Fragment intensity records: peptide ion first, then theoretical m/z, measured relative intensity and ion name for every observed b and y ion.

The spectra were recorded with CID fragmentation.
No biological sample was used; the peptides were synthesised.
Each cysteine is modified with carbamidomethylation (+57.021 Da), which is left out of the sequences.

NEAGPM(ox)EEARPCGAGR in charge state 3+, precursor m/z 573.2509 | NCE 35
175.119 [1] = y1;
180.603 [1] = y4^2;
232.140 [1] = y2;
244.093 [11] = b2;
303.178 [1] = y3;
309.145 [1] = y6^2;
315.130 [8] = b3;
360.199 [1] = y4;
372.151 [3] = b4;
387.195 [3] = y7^2;
422.714 [3] = y8^2;
487.235 [4] = y9^2;
520.230 [5] = y5;
551.235 [6] = b10^2;
551.757 [15] = y10^2;
616.240 [1] = b6;
617.282 [2] = y6;
625.274 [1] = y11^2;
673.801 [24] = y12^2;
702.311 [82] = y13^2;
708.288 [1] = b13^2;
737.830 [100] = y14^2;
743.806 [1] = b14^2;
745.282 [1] = b7;
772.317 [1] = b15^2;
773.384 [1] = y7;
802.351 [8] = y15^2;
844.421 [1] = y8;
874.325 [1] = b8;
945.362 [1] = b9;
973.463 [1] = y9;
1101.463 [1] = b10;
1474.653 [1] = y14

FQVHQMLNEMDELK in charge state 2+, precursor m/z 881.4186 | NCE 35
260.197 [3] = y2;
276.134 [11] = b2;
375.203 [7] = b3;
389.239 [8] = y3;
439.700 [1] = y7^2;
496.242 [2] = y8^2;
499.747 [1] = b8^2;
504.266 [13] = y4;
512.262 [22] = b4;
561.762 [1] = y9^2;
564.269 [3] = b9^2;
625.791 [2] = y10^2;
629.789 [1] = b10^2;
635.307 [22] = y5;
640.320 [34] = b5;
687.302 [8] = b11^2;
694.321 [88] = y11^2;
743.855 [61] = y12^2;
751.824 [10] = b12^2;
764.349 [14] = y6;
771.361 [31] = b6;
808.366 [9] = b13^2;
884.445 [6] = b7;
991.477 [51] = y8;
998.488 [18] = b8;
1122.517 [100] = y9;
1127.530 [26] = b9;
1250.576 [75] = y10;
1258.571 [19] = b10;
1373.598 [35] = b11;
1387.634 [67] = y11;
1486.703 [25] = y12;
1502.640 [31] = b12;
1614.761 [1] = y13;
1615.724 [23] = b13

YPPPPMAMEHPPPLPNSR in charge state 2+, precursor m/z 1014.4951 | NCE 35
358.176 [1] = b3;
376.194 [1] = y3;
455.229 [1] = b4;
473.247 [2] = y4;
552.282 [1] = b5;
572.299 [1] = y10^2;
576.254 [1] = b10^2;
586.331 [1] = y5;
624.781 [1] = b11^2;
637.819 [1] = y11^2;
673.307 [1] = b12^2;
673.338 [1] = y12^2;
683.322 [2] = b6;
683.383 [2] = y6;
738.858 [1] = y13^2;
754.359 [3] = b7;
778.375 [1] = b14^2;
780.436 [7] = y7;
787.384 [5] = y14^2;
826.902 [1] = b15^2;
835.911 [8] = y15^2;
877.489 [47] = y8;
884.437 [100] = y16^2;
885.400 [5] = b8;
927.439 [1] = b17^2;
932.964 [23] = y17^2;
1143.591 [2] = y10;
1151.501 [29] = b10;
1248.554 [3] = b11;
1274.631 [3] = y11;
1345.607 [3] = b12;
1345.668 [3] = y12;
1442.660 [1] = b13;
1476.709 [1] = y13;
1555.744 [2] = b14;
1573.761 [4] = y14;
1652.796 [1] = b15;
1670.814 [17] = y15;
1767.867 [22] = y16;
1853.871 [1] = b17

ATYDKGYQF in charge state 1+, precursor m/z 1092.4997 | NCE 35
336.155 [1] = b3;
451.182 [17] = b4;
457.208 [2] = y3;
514.230 [1] = y4;
579.277 [21] = b5;
636.299 [24] = b6;
642.325 [43] = y5;
757.352 [27] = y6;
799.362 [100] = b7;
920.415 [28] = y7;
927.421 [87] = b8;
1021.463 [2] = y8

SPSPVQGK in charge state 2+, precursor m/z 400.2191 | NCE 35
147.113 [3] = y1;
185.092 [73] = b2;
204.134 [7] = y2;
216.134 [1] = y4^2;
264.661 [9] = y5^2;
272.124 [16] = b3;
308.177 [73] = y6^2;
332.193 [8] = y3;
356.703 [46] = y7^2;
369.177 [3] = b4;
431.261 [7] = y4;
468.245 [3] = b5;
528.314 [58] = y5;
596.304 [5] = b6;
615.346 [100] = y6;
653.325 [3] = b7;
712.399 [2] = y7

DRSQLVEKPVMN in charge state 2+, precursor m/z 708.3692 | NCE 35
264.101 [5] = y2;
272.135 [2] = b2;
359.167 [1] = b3;
359.184 [1] = y6^2;
363.170 [1] = y3;
408.718 [1] = y7^2;
460.222 [21] = y4;
465.260 [1] = y8^2;
478.762 [2] = b8^2;
487.226 [5] = b4;
527.288 [5] = b9^2;
529.289 [1] = y9^2;
576.822 [11] = b10^2;
588.317 [12] = y5;
600.310 [20] = b5;
642.342 [19] = b11^2;
650.856 [42] = y11^2;
699.378 [100] = b6;
717.360 [3] = y6;
816.428 [4] = y7;
828.421 [49] = b7;
929.512 [2] = y8;
956.516 [82] = b8;
1053.569 [1] = b9;
1057.571 [1] = y9;
1144.603 [2] = y10;
1152.637 [5] = b10;
1283.678 [1] = b11;
1300.704 [1] = y11

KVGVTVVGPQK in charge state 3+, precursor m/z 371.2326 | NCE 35
114.589 [1] = b2^2;
143.100 [1] = b3^2;
147.113 [3] = y1;
186.616 [5] = y3^2;
215.126 [11] = y4^2;
228.171 [1] = b2;
243.158 [7] = b5^2;
264.661 [67] = y5^2;
275.171 [1] = y2;
285.192 [8] = b3;
292.692 [17] = b6^2;
314.195 [13] = y6^2;
342.226 [100] = b7^2;
364.719 [25] = y7^2;
372.224 [1] = y3;
384.261 [5] = b4;
414.253 [1] = y8^2;
419.263 [1] = b9^2;
429.246 [84] = y4;
442.764 [1] = y9^2;
483.293 [12] = b10^2;
485.308 [18] = b5;
492.298 [2] = y10^2;
528.314 [59] = y5;
584.377 [60] = b6;
627.382 [3] = y6;
683.445 [5] = b7;
728.430 [1] = y7;
740.466 [1] = b8;
837.519 [1] = b9

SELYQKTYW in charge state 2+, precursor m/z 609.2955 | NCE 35
205.097 [35] = y1;
217.082 [14] = b2;
299.155 [1] = y4^2;
330.166 [15] = b3;
363.184 [1] = y5^2;
368.160 [13] = y2;
375.195 [2] = b6^2;
469.208 [5] = y3;
493.229 [21] = b4;
501.258 [23] = y7^2;
507.251 [33] = b8^2;
597.303 [15] = y4;
621.288 [5] = b5;
725.362 [28] = y5;
749.383 [4] = b6;
850.430 [15] = b7;
888.425 [30] = y6;
1001.509 [22] = y7;
1013.494 [100] = b8

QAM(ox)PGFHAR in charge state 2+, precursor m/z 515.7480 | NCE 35
175.119 [19] = y1;
200.103 [15] = b2;
246.156 [14] = y2;
294.156 [5] = y5^2;
342.682 [20] = y6^2;
347.138 [28] = b3;
383.215 [28] = y3;
393.174 [14] = b7^2;
416.200 [27] = y7^2;
451.719 [17] = y8^2;
501.213 [75] = b5;
530.283 [11] = y4;
587.305 [10] = y5;
648.281 [31] = b6;
684.358 [100] = y6;
785.340 [8] = b7;
831.393 [23] = y7;
856.377 [13] = b8;
902.430 [5] = y8

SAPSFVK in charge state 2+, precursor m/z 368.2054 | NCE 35
147.113 [1] = y1;
159.076 [20] = b2;
240.644 [1] = y4^2;
246.181 [1] = y2;
256.129 [1] = b3;
289.171 [100] = y5^2;
324.689 [1] = y6^2;
393.250 [1] = y3;
480.282 [1] = y4;
490.230 [1] = b5;
577.334 [65] = y5;
589.298 [1] = b6;
648.372 [1] = y6